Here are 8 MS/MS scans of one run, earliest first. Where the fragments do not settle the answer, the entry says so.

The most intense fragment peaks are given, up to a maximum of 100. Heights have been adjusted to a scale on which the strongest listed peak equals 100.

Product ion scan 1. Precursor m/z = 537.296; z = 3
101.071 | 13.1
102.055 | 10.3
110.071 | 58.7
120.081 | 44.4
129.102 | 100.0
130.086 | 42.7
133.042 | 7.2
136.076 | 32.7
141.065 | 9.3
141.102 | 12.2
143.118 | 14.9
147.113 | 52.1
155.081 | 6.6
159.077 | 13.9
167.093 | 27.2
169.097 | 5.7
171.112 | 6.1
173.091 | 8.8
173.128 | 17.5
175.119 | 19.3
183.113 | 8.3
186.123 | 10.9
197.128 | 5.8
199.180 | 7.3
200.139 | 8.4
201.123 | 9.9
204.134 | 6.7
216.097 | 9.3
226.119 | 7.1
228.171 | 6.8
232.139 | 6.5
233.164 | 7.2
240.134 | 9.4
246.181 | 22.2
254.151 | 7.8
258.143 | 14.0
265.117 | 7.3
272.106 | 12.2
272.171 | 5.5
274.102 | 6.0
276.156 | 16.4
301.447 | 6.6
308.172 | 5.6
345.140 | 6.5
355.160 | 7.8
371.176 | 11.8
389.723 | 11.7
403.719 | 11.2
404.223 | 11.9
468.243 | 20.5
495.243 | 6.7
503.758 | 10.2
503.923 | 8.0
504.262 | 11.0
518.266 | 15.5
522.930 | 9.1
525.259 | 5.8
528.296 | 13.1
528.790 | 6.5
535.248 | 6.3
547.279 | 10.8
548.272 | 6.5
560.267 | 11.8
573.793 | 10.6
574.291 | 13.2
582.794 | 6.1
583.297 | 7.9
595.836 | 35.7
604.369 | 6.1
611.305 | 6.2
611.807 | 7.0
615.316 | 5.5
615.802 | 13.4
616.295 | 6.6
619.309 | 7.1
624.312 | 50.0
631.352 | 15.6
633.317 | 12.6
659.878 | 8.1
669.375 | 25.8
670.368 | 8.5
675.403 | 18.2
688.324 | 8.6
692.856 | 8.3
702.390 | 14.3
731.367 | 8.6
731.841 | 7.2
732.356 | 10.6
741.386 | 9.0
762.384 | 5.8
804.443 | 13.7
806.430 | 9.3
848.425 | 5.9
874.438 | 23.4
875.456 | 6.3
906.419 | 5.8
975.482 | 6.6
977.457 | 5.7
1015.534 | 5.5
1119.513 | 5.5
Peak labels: no assignments
Interpretation: no peptide assigned

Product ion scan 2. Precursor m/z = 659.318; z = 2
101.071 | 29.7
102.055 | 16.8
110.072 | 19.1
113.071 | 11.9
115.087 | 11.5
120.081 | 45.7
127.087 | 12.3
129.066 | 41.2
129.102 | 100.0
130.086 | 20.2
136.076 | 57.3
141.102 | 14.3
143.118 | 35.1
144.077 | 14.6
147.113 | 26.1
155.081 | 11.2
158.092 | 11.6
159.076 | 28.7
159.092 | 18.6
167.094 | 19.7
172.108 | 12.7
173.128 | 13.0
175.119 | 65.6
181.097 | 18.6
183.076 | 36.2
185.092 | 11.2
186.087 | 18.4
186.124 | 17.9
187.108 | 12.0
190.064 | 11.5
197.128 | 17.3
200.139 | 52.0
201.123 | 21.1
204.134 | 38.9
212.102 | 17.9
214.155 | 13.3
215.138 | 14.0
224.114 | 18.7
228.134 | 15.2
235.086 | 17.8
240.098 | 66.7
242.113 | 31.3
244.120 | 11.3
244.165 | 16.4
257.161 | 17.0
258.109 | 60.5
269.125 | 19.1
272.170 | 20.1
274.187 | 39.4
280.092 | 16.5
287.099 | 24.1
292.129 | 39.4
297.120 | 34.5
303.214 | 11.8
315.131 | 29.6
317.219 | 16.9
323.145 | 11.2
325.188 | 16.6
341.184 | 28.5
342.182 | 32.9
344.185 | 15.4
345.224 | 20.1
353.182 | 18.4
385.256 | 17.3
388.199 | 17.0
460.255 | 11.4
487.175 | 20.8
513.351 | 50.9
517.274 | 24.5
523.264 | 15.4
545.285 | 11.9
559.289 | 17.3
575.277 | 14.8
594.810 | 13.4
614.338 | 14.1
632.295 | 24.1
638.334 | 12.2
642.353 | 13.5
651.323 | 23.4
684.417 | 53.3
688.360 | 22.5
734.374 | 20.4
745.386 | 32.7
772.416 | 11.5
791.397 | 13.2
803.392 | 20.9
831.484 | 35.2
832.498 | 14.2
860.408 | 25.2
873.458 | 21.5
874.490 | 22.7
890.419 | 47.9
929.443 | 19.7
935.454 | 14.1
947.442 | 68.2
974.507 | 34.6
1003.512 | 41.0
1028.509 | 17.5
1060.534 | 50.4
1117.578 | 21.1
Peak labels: y1 +R (175.119); y2 +V (274.187); y3 +A (345.224); y4 +D[Carbamidomethyl] (517.274); y5 +D (632.295); y6 +I (745.386); y7 +D (860.408); y8 +S (947.442); y9 +I (1060.534); b2 +EQ (258.109); y1-NH3 (158.092); y2-NH3 (257.161); y8-H2O (929.443); b2-H2O (240.098); b3-H2O (353.182); a1 (102.055); Imm-Q (101.071)
Interpretation: EQISDIDD[Carbamidomethyl]AVR
Reliability: 0.30
Other contenders: EQISD[Carbamidomethyl]IDDAVR (0.25); EQISDID[Carbamidomethyl]DAVR (0.15); anything else (0.30)
Positional isomers that this scan does not fully resolve.

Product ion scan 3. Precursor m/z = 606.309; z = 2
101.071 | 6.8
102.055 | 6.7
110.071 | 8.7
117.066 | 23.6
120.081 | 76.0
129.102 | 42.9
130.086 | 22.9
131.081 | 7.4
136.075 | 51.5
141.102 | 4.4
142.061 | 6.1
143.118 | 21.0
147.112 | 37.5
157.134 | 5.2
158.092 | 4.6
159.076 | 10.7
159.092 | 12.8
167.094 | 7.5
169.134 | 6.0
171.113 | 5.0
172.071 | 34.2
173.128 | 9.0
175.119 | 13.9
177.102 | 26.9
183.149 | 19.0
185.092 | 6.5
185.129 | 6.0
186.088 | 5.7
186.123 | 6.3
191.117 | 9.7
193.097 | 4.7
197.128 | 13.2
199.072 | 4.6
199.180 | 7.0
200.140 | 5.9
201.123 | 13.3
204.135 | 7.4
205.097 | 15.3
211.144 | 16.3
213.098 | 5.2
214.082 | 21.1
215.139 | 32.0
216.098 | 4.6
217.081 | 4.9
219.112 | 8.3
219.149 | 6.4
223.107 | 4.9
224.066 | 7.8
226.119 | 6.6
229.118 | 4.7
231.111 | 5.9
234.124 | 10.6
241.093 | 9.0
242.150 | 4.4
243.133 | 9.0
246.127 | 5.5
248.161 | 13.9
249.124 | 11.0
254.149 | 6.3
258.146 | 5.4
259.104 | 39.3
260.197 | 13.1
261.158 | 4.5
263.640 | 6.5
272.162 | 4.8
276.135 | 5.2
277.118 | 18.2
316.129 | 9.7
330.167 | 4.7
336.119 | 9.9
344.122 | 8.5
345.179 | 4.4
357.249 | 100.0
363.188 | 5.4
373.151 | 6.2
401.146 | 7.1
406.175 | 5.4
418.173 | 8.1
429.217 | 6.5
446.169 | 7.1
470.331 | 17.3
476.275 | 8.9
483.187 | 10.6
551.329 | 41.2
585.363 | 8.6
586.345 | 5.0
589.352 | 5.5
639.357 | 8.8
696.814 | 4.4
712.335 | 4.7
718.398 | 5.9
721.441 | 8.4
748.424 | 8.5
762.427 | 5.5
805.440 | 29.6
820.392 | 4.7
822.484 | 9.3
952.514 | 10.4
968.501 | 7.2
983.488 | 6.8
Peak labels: y1 +K (147.112); y2 +T (248.161); y3 +D (363.188); y4 +L (476.275); y5 +I (589.352); y6 +E (718.398); y7 +S (805.440); y8 +Y (968.501); b2 +EL (243.133); y1-H2O (129.102); y1-NH3 (130.086); y3-H2O (345.179); a1 (102.055); a2 (215.139); Imm-Y (136.075)
Interpretation: ELYSEILDTK picked at isotope +1
Reliability: 0.90
Formula: C54H87N11O20
Monoisotopic mass: 1209.6129 Da
Matched intensity: 22%
Order not fixed by the main ion series: E1-L2

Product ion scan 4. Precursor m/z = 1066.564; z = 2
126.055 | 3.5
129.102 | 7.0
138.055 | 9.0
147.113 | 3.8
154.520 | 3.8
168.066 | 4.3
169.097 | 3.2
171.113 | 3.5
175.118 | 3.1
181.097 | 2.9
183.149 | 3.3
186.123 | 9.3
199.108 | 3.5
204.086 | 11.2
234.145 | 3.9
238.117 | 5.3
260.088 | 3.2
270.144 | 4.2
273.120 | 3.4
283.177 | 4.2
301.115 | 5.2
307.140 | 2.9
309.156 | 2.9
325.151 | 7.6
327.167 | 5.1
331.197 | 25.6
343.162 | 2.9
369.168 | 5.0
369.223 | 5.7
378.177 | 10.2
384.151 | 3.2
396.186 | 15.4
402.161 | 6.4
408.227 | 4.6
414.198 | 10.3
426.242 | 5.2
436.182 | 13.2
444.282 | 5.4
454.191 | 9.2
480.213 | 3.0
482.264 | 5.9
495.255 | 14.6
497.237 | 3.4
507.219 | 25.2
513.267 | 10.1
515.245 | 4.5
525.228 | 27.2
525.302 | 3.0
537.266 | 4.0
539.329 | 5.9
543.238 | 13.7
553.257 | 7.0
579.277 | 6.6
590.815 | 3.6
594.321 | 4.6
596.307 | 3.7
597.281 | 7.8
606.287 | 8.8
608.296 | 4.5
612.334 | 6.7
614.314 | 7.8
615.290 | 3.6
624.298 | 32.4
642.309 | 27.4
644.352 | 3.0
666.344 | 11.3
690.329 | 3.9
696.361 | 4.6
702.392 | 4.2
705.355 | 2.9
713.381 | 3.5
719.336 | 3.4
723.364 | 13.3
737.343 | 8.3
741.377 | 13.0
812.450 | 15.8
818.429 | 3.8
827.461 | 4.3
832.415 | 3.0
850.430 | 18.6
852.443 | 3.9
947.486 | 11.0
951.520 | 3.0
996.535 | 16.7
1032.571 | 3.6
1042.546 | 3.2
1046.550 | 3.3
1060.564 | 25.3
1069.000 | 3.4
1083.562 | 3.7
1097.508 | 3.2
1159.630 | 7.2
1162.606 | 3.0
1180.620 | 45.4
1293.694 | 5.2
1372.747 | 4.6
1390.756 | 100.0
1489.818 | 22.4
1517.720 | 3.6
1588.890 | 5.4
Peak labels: y1 +K (147.113); y2 +S (234.145); y3 +P (331.197); y4 +I (444.282); y8 (812.450); y10 +PS (996.535); y11 +S (1083.562); y12 +P (1180.620); y12^2 (590.815); y13 +L (1293.694); y14 +P (1390.756); y15 +V (1489.818); y16 +V (1588.890); b6 (543.238); b7 +V (642.309); b8 +V (741.377); b10 +PL (951.520); y1-H2O (129.102); y12-H2O (1162.606); y14-H2O (1372.747); b5-H2O (454.191); b6-H2O (525.228); b7-H2O (624.298); b8-H2O (723.364); a6 (515.245); a7 (614.314); a8 (713.381); int(PA) (169.097); int(AV) (171.113); int(PT-H2O) (181.097); int(PT) (199.108); int(PTA) (270.144); int(GPTA) (327.167); int(SGPT) (343.162); int(PSPSPA) (537.266); int(PSPAAE) (553.257)
Interpretation: ESGPTAVVPLPSPSPAAEIPSK picked at isotope +1
Reliability: 0.99
Formula: C95H155N23O32
Monoisotopic mass: 2130.1208 Da
Matched intensity: 53%
Order not fixed by the main ion series: E1-A6, P13-S14, P15-E18

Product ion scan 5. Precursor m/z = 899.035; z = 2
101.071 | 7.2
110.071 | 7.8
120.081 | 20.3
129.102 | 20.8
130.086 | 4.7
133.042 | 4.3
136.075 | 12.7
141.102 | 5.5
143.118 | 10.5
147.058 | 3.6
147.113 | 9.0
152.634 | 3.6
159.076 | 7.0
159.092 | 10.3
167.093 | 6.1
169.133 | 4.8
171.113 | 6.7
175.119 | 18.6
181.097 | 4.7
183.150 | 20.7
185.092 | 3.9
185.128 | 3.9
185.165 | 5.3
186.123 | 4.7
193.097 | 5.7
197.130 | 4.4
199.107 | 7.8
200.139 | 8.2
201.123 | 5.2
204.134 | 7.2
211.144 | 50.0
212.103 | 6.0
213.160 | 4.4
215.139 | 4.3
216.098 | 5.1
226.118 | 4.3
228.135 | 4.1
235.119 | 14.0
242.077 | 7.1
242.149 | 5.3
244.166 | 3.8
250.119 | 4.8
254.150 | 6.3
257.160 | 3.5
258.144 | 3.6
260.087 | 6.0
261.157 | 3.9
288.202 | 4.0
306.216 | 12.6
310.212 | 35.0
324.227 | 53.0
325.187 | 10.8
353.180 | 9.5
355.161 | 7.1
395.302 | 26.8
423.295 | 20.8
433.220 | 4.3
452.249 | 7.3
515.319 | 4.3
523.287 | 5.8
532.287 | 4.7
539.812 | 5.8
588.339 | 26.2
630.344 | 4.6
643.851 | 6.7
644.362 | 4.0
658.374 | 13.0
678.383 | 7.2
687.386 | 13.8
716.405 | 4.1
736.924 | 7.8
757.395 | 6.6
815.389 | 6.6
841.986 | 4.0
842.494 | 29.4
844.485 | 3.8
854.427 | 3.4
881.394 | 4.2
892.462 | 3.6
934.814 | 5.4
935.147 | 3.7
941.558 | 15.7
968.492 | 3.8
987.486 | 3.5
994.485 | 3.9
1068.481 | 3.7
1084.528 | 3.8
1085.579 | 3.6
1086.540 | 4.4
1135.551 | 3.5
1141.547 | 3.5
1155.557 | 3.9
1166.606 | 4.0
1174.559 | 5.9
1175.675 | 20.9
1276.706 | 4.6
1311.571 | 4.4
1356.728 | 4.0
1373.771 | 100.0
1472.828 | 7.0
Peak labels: y1 +R (175.119); y2 +L (288.202); y5 +PC[Carbamidomethyl]L (658.374); y7 +AL (842.494); y8 +V (941.558); y9^2 +H (539.812); y10 +P (1175.675); y10^2 (588.339); y11 +T (1276.706); y12 +P (1373.771); y12^2 (687.386); y13 +V (1472.828); y13^2 (736.924); y15^2 +PL (841.986); b2 +LP (211.144); b3 +L (324.227); b4 +V (423.295); y11-NH3^2 (630.344); y12-H2O^2 (678.383); b3-H2O (306.216); a2 (183.150); a4 (395.302); int(VA-CO) (143.118); int(VP-CO) (169.133); int(VA) (171.113); int(PT-H2O) (181.097); int(AL) (185.128); int(LV-CO) (185.165); int(VP) (197.130); int(PT) (199.107); int(LV) (213.160); int(PH) (235.119); int(PLV) (310.212); int(PTPH) (433.220); int(PTPHV) (532.287); Imm-H (110.071); Imm-C(cam) (133.042)
Interpretation: LPLVPTPHVALPC[Carbamidomethyl]LLR picked at isotope +1
Reliability: 0.99
Formula: C84H142N22O19S
Monoisotopic mass: 1795.0542 Da
Matched intensity: 62%
Order not fixed by the main ion series: A10-L11, P12-L14

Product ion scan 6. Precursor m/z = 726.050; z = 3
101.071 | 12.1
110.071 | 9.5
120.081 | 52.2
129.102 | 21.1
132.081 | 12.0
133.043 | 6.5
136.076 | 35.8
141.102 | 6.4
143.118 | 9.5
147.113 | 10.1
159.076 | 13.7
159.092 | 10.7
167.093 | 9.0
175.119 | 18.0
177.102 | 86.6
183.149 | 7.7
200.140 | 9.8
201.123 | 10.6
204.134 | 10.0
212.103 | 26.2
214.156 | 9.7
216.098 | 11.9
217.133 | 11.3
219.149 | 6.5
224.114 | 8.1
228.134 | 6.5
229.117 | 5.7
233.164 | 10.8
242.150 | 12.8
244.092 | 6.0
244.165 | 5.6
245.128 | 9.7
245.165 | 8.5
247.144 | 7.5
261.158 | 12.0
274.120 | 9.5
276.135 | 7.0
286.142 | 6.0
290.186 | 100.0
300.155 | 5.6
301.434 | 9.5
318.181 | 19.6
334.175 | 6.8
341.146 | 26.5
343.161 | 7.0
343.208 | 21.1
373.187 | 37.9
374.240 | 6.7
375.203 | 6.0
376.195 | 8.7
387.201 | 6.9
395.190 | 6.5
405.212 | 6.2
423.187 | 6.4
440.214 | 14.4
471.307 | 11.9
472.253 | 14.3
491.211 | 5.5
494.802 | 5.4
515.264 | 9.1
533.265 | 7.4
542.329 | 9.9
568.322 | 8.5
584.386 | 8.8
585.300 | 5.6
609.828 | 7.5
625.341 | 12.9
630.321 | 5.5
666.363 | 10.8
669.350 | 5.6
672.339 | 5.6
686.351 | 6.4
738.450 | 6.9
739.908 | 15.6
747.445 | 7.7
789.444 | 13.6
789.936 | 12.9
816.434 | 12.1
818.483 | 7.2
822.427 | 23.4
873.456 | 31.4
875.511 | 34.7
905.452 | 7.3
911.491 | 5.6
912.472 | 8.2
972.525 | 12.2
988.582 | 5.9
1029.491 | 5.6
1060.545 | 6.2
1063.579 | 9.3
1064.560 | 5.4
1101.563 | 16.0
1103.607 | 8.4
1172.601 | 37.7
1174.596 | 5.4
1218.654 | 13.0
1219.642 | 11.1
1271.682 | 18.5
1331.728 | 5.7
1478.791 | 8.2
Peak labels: y1 +R (175.119); y3 +PA (343.208); y4 +K (471.307); y5 +L (584.386); y6 +Y (747.445); y7 +A (818.483); y8 +G (875.511); y9 +I (988.582); y9^2 (494.802); y10 +D (1103.607); y11 +D (1218.654); y11^2 (609.828); y12 +L (1331.728); y12^2 (666.363); y13 +F (1478.791); y13^2 (739.908); y14^2 +V (789.444); b2 +AS (159.076); a3 (228.134); int(IGA) (242.150); int(DIG) (286.142); int(PNE) (341.146); int(NEV) (343.161); int(IGAY) (405.212); int(PNEV) (440.214); int(FLDD) (491.211); int(PNEVVF) (686.351); Imm-F (120.081); Imm-Y (136.076)
Interpretation: ASPNEVVFLDDIGAYLKPAR picked at isotope +1
Reliability: 0.50
Other contenders: ASPN[Deamidated]EVVFLDDIGAYLKPAR (0.50)
The extra dalton could be deamidation or an isotope peak.

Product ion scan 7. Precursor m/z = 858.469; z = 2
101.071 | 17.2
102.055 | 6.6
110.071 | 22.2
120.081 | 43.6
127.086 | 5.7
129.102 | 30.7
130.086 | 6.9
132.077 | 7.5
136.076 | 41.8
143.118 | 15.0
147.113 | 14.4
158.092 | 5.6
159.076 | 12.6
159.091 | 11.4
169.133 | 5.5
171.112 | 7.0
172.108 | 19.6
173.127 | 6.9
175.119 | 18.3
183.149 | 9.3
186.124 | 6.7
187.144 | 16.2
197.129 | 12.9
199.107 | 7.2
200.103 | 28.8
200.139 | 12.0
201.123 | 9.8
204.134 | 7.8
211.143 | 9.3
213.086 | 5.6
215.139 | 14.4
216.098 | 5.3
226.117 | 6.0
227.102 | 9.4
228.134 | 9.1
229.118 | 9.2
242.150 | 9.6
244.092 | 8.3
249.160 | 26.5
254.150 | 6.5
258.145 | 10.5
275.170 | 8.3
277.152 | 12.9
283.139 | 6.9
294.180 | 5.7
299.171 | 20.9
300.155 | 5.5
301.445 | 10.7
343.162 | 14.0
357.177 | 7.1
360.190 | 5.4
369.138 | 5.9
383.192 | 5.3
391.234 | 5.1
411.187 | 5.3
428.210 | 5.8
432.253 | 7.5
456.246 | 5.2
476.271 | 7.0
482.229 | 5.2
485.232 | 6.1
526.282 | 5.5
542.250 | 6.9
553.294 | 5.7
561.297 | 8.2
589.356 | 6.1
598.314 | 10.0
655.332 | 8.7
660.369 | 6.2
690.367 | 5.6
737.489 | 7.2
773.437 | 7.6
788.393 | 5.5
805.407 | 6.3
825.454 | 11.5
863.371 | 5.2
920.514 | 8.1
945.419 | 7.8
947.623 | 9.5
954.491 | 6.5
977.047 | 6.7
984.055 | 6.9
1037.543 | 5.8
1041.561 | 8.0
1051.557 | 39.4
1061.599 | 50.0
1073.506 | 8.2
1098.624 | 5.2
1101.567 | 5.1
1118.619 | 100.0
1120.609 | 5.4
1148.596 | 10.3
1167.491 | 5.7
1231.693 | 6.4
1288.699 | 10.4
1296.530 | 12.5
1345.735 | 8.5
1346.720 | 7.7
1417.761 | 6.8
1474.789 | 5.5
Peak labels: y1 +R (175.119); y4 +E[Carbamidomethyl]LS (561.297); y5 +V (660.369); y6 +L (773.437); y7 +F (920.514); y9 +PT (1118.619); y10 +L (1231.693); y11 +N (1345.735); y12 +E (1474.789); b3 +AAV (242.150); b5 +EN (485.232); b6 +L (598.314); y1-NH3 (158.092); y9-NH3 (1101.567); int(AVE) (300.155); int(VEN) (343.162); int(ENL) (357.177); int(VENL) (456.246); Imm-E (102.055); Imm-F (120.081)
Interpretation: AAVENLPTFLVE[Carbamidomethyl]LSR
Reliability: 0.50
Other contenders: anything else (0.50)

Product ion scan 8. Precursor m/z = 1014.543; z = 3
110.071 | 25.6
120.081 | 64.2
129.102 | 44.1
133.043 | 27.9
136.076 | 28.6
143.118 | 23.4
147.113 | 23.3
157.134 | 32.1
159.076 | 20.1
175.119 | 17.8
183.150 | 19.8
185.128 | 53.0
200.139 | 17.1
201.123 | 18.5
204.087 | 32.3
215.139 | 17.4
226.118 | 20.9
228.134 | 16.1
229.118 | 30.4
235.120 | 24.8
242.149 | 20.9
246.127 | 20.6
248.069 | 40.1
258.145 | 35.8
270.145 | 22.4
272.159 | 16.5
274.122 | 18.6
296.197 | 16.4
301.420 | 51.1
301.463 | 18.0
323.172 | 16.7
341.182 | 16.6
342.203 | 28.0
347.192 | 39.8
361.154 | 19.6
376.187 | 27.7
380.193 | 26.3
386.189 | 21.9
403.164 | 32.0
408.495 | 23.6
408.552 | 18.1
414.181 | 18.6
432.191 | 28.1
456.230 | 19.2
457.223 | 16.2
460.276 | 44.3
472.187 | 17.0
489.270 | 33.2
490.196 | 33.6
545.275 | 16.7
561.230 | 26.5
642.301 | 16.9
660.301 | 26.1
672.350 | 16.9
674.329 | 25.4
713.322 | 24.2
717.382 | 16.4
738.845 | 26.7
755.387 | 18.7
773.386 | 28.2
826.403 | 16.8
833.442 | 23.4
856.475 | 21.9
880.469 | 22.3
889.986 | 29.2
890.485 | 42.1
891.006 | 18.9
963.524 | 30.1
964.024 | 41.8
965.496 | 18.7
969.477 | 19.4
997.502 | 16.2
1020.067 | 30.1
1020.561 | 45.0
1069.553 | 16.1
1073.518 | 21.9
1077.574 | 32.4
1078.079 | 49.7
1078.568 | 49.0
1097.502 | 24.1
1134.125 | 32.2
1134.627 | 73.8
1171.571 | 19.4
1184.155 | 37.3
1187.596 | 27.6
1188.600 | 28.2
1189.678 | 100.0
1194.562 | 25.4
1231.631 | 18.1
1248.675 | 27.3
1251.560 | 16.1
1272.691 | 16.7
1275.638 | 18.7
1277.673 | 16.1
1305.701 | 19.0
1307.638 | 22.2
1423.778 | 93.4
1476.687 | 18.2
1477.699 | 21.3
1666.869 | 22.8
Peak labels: y1 +K (147.113); y3 +AE (347.192); y4 +L (460.276); y8 (880.469); y11 +PVL (1189.678); y13 +PH (1423.778); y15 +N[Deamidated]Q (1666.869); y16^2 +L (890.485); y17^2 +F (964.024); y18^2 +L (1020.561); y19^2 +D (1078.079); y20^2 +L (1134.627); y21^2 +V (1184.155); y22^2 +E (1248.675); b2 +IA (185.128); b3 +S (272.159); b4 +C[Carbamidomethyl] (432.191); b5 +L (545.275); b6 +E (674.329); b7 +V (773.386); y1-H2O (129.102); y2-H2O (258.145); y19-NH3^2 (1069.553); b4-H2O (414.181); b7-H2O (755.387); a2 (157.134); int(LEV) (342.203); int(SC[Carbamidomethyl]L) (361.154); int(DLF) (376.187); int(C[Carbamidomethyl]LE) (403.164); int(LDLF) (489.270); int(SC[Carbamidomethyl]LE) (490.196); Imm-H (110.071); Imm-F (120.081); Imm-C(cam) (133.043)
Interpretation: IASC[Carbamidomethyl]LEVLDLFLN[Deamidated]QPHPVLSSFVLAEK picked at isotope +1
Reliability: 0.75
Other contenders: IASC[Carbamidomethyl]LEVLDLFLNQ[Deamidated]PHPVLSSFVLAEK picked at isotope +1 (0.15)

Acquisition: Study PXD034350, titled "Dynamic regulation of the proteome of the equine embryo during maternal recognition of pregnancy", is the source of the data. The sample under study is from Equus caballus. Embryo samples concentrated on 10K Amicon filters, short SDS-PAGE, in-gel reduction, alkylation, LysC and trypsin digestion; nano-LC on a 50 cm C18 EasySpray column coupled to a Q Exactive HF-X, data-dependent acquisition, MaxQuant analysis. Sample details: material: embryo (conceptus). The sample was digested using trypsin. Acquired with HCD fragmentation.